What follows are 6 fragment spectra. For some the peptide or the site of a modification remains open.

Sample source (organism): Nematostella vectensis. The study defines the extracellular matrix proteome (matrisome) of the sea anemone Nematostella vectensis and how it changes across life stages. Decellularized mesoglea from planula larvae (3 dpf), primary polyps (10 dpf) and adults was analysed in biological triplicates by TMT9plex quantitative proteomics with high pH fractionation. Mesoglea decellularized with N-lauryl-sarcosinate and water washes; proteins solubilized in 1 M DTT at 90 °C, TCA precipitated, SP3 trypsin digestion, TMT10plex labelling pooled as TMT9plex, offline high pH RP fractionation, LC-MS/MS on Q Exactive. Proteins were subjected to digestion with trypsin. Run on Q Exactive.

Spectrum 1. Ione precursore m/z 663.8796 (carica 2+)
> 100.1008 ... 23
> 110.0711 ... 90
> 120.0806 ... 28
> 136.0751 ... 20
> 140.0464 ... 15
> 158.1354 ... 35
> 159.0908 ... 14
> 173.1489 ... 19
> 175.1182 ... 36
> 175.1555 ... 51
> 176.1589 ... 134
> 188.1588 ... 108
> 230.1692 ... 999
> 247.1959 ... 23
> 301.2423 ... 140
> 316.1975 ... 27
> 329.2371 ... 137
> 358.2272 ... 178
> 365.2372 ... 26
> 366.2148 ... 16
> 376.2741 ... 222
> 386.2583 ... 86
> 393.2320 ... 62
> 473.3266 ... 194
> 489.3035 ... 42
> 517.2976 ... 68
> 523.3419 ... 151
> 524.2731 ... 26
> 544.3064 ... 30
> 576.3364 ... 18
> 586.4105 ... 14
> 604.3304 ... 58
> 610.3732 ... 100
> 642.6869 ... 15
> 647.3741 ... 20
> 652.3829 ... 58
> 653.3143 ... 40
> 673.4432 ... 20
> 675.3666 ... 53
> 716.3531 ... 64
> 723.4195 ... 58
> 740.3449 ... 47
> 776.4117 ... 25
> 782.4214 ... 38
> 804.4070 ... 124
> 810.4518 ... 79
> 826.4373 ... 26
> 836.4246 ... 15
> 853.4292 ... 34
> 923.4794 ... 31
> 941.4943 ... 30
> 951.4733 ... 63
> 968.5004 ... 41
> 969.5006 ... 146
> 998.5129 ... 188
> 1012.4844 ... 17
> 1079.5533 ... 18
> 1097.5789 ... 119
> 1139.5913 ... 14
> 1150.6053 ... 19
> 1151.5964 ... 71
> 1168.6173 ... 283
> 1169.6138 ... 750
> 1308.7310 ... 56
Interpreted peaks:
376.2741,y1 +K(tmt)
473.3266,y2 +P
586.4105,y3 +L
673.4432,y4 +S
393.2320,b1 +(tmt)-Y
524.2731,b2 +M
653.3143,b3 +E
740.3449,b4 +S
853.4292,b5 +L
365.2372,a1
136.0751,Y immonium
230.1692,whole tag
Call: (tmt)-YMESLPK(tmt) via the M+1 peak, good
Calculated mass: 1324.7467 Da
Order taken from the database: none

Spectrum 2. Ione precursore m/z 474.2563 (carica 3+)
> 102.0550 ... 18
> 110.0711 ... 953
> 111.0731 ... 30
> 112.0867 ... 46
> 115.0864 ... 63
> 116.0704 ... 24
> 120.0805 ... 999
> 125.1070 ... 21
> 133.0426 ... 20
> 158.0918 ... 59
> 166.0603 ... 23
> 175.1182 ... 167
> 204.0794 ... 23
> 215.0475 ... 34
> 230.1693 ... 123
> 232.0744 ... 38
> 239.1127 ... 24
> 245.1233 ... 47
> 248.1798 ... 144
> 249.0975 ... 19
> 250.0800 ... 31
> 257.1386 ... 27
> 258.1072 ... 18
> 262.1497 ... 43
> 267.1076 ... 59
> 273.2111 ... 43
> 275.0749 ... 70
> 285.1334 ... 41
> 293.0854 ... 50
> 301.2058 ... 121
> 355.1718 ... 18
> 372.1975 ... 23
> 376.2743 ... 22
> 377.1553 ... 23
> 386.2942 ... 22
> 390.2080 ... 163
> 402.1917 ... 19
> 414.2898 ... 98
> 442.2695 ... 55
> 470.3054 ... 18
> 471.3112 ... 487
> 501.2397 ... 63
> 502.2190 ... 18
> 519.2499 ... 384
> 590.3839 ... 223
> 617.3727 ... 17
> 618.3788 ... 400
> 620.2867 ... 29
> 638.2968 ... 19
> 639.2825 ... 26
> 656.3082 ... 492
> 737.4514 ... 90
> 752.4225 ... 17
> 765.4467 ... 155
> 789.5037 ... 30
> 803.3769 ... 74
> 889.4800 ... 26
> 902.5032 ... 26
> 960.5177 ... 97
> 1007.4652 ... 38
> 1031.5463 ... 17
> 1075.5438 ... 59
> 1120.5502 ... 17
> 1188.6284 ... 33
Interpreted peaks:
175.1182,y1 +R
262.1497,y2 +S
390.2080,y3 +Q
519.2499,y4 +E
656.3082,y5 +H
803.3769,y6 +F
402.1917,y6++
1007.4652,y8 +GF
1120.5502,y9 +L
301.2058,b1 +(tmt)-A
414.2898,b2 +L
471.3112,b3 +G
618.3788,b4 +F
765.4467,b5 +F
902.5032,b6 +H
1031.5463,b7 +E
158.0918,y1-NH3
245.1233,y2-NH3
372.1975,y3-H2O
501.2397,y4-H2O
502.2190,y4-NH3
638.2968,y5-H2O
639.2825,y5-NH3
273.2111,a1
386.2942,a2
590.3839,a4
737.4514,a5
239.1127,int(HE-CO)
249.0975,int(HE-H2O)
257.1386,int(FH-CO)
258.1072,int(EQ)
267.1076,int(HE)
285.1334,int(FH)
102.0550,E immonium
110.0711,H immonium
112.0867,R-NH3 immonium
120.0805,F immonium
230.1693,whole tag
111.0731,H immonium isotope
Call: (tmt)-ALGFFHEQSR, good
Calculated mass: 1419.7462 Da
Order taken from the database: none

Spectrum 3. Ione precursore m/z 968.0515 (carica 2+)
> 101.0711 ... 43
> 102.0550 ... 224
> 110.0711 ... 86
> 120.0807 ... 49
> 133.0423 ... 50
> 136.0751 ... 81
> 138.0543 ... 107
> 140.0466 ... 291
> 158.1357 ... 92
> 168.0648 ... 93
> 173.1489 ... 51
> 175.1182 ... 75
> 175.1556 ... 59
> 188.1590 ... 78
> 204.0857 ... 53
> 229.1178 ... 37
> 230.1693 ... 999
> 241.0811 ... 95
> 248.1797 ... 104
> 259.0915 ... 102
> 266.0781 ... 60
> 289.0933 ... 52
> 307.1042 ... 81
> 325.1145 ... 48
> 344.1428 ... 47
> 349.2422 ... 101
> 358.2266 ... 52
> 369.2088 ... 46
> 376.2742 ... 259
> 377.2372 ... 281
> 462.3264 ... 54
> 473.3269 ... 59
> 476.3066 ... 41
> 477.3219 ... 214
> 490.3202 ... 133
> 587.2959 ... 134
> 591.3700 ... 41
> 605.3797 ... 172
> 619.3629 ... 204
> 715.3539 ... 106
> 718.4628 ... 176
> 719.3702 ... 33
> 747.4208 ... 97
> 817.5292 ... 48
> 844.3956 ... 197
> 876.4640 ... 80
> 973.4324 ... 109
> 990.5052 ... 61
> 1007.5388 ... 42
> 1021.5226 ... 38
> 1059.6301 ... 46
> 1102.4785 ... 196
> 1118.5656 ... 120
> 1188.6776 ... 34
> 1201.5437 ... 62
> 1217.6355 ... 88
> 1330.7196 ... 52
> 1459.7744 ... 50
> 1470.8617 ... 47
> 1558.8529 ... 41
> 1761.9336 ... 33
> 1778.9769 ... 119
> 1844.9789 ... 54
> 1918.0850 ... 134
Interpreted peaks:
376.2742,y1 +K(tmt)
477.3219,y2 +T
605.3797,y3 +Q
718.4628,y4 +L
817.5292,y5 +V
1059.6301,y7 +NQ
1188.6776,y8 +Q(deam)
1558.8529,y11 +LEQ
377.2372,b1 +(tmt)-F
490.3202,b2 +L
619.3629,b3 +E
747.4208,b4 +Q
876.4640,b5 +Q(deam)
990.5052,b6 +N
1118.5656,b7 +Q
1217.6355,b8 +V
1330.7196,b9 +L
349.2422,a1
462.3264,a2
591.3700,a3
101.0711,Q immonium
102.0550,E immonium
120.0807,F immonium
230.1693,whole tag
Call: (tmt)-FLEQQ(deam)NQVLQTK(tmt), firm
Calculated mass: 1934.0879 Da
Order taken from the database: none

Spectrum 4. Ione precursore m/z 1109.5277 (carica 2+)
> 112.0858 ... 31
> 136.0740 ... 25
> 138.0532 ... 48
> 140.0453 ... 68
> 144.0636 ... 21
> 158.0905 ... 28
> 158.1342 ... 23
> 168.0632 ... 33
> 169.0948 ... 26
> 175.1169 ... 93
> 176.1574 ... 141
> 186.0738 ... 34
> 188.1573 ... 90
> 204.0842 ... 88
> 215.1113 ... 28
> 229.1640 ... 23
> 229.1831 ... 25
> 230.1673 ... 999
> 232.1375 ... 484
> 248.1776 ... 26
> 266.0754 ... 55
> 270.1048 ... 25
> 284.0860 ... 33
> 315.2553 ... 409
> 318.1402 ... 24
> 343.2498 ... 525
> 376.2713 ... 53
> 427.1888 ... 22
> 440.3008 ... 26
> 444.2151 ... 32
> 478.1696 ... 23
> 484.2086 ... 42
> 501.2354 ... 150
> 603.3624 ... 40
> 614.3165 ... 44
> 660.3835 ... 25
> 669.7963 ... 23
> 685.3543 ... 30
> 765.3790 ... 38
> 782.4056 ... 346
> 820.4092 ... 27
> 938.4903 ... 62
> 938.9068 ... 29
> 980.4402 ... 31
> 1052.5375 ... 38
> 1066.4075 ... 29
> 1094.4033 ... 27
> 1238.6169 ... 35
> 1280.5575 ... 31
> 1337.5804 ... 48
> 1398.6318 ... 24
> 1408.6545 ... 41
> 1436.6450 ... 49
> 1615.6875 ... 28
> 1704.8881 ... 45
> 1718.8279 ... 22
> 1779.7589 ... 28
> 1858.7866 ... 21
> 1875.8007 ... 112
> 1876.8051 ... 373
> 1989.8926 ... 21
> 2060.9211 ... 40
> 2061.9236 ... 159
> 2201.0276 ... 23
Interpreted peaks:
175.1169,y1 +R
232.1375,y2 +G
444.2151,y4 +PN(deam)
501.2354,y5 +G
614.3165,y6 +I
685.3543,y7 +A
782.4056,y8 +P
938.4903,y10 +GV
1052.5375,y11 +N
1238.6169,y12 +W
1398.6318,y13 +C(cam)
1615.6875,y15 +GC(cam)
1875.8007,y17 +PY
343.2498,b1 +(tmt)-L
440.3008,b2 +P
603.3624,b3 +Y
660.3835,b4 +G
820.4092,b5 +C(cam)
980.4402,b6 +C(cam)
1280.5575,b8 +WN
1337.5804,b9 +G
1436.6450,b10 +V
158.0905,y1-NH3
215.1113,y2-NH3
427.1888,y4-NH3
484.2086,y5-NH3
765.3790,y8-NH3
1858.7866,y17-NH3
315.2553,a1
1408.6545,a10
169.0948,int(PA)
270.1048,int(GPN(deam))
318.1402,int(PYG)
478.1696,int(PYGC(cam))
112.0858,R-NH3 immonium
136.0740,Y immonium
230.1673,whole tag
Call: (tmt)-LPYGC(cam)C(cam)WNGVPAIGPN(deam)GR, firm
Calculated mass: 2217.0662 Da
Order taken from the database: P15-N16

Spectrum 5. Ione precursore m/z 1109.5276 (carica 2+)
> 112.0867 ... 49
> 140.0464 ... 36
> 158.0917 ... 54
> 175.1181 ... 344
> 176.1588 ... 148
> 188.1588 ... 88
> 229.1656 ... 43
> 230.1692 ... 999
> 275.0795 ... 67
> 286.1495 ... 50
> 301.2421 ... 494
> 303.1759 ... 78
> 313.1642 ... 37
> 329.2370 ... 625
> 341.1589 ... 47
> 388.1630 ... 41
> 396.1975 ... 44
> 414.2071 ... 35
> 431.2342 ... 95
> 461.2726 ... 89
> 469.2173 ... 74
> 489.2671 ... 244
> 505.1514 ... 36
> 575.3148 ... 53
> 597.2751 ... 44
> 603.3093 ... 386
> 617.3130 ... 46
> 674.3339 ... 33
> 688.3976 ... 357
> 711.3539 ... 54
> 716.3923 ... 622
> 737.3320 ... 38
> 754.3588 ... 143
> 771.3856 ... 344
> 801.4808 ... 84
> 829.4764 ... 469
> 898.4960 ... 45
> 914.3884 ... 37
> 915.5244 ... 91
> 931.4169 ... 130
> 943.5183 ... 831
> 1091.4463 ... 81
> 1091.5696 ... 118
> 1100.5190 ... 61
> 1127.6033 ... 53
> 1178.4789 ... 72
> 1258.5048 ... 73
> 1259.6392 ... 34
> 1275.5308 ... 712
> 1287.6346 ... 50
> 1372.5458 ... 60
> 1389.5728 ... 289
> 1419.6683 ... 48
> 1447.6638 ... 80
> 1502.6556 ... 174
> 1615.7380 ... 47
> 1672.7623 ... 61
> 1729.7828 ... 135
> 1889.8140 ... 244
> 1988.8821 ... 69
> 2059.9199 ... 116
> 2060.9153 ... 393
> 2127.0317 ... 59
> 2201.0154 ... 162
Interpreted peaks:
175.1181,y1 +R
303.1759,y2 +Q
431.2342,y3 +Q
617.3130,y4 +W
674.3339,y5 +G
771.3856,y6 +P
931.4169,y7 +C(cam)
1091.4463,y8 +C(cam)
1178.4789,y9 +S
1275.5308,y10 +P
1389.5728,y11 +N
1502.6556,y12 +L
1615.7380,y13 +L
1672.7623,y14 +G
1729.7828,y15 +G
1889.8140,y16 +C(cam)
329.2370,b1 +(tmt)-V
489.2671,b2 +C(cam)
603.3093,b4 +GG
716.3923,b5 +L
829.4764,b6 +L
943.5183,b7 +N
1127.6033,b9 +PS
1287.6346,b10 +C(cam)
1447.6638,b11 +C(cam)
158.0917,y1-NH3
286.1495,y2-NH3
414.2071,y3-NH3
754.3588,y6-NH3
914.3884,y7-NH3
1258.5048,y10-NH3
1372.5458,y11-NH3
301.2421,a1
461.2726,a2
575.3148,a4
688.3976,a5
801.4808,a6
915.5244,a7
1259.6392,a10
1419.6683,a11
1100.5190,prec-H2O++
275.0795,int(C(cam)GG)
341.1589,int(PGW)
388.1630,int(C(cam)GGL)
469.2173,int(PGWQ)
505.1514,int(PSC(cam)C(cam))
597.2751,int(PGWQQ)
112.0867,R-NH3 immonium
230.1692,whole tag
Call: (tmt)-VC(cam)GGLLNPSC(cam)C(cam)PGWQQR, firm
Calculated mass: 2217.0444 Da
Order taken from the database: none

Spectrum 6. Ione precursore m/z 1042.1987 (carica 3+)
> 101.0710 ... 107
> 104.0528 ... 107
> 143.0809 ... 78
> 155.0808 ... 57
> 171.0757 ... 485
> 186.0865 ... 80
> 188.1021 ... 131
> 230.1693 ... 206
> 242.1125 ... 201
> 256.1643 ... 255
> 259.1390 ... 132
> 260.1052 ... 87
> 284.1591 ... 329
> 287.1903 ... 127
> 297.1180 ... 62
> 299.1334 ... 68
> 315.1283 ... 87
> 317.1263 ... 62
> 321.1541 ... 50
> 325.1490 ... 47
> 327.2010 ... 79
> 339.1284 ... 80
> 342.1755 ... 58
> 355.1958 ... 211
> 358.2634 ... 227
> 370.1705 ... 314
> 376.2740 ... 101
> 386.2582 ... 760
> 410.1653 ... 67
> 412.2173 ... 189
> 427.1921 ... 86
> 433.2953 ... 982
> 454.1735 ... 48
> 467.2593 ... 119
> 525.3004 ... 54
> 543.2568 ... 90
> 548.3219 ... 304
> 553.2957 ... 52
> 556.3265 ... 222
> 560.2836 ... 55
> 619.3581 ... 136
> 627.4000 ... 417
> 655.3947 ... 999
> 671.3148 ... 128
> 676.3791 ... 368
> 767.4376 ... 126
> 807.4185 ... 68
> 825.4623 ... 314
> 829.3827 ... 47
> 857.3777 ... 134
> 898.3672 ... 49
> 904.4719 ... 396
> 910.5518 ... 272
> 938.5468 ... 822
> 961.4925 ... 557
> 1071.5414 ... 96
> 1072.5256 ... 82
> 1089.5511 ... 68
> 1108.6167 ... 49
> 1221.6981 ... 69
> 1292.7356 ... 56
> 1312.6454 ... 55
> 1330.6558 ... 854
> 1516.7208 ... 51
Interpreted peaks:
376.2740,y1 +K(tmt)
433.2953,y2 +G
548.3219,y3 +D
619.3581,y4 +A
676.3791,y5 +G
807.4185,y6 +M
904.4719,y7 +P
961.4925,y8 +G
1089.5511,y9 +Q
1330.6558,y12 +P(ox)GA
1516.7208,y14 +GE
287.1903,b1 +(tmt)-G
386.2582,b2 +V
556.3265,b4 +P(ox)G
655.3947,b5 +V
825.4623,b7 +P(ox)G
938.5468,b8 +I
1108.6167,b10 +P(ox)G
1221.6981,b11 +L
1292.7356,b12 +A
1071.5414,y9-H2O
1072.5256,y9-NH3
1312.6454,y12-H2O
358.2634,a2
627.4000,a5
910.5518,a8
143.0809,int(P(ox)G-CO)
155.0808,int(GP)
171.0757,int(P(ox)G)
186.0865,int(QG)
242.1125,int(P(ox)GA)
260.1052,int(MQ)
284.1591,int(P(ox)GI)
297.1180,int(QGE-H2O)
315.1283,int(QGE)
317.1263,int(GMQ)
355.1958,int(P(ox)GLA)
370.1705,int(P(ox)GAQ)
412.2173,int(P(ox)GLAG)
427.1921,int(P(ox)GAQG)
543.2568,int(P(ox)GLAGM)
553.2957,int(P(ox)GVP(ox)GI)
101.0710,Q immonium
104.0528,M immonium
230.1693,whole tag
Call: (tmt)-GVP(ox)GVP(ox)GIP(ox)GLAGMQGEP(ox)GAQGPMGADGK(tmt), fair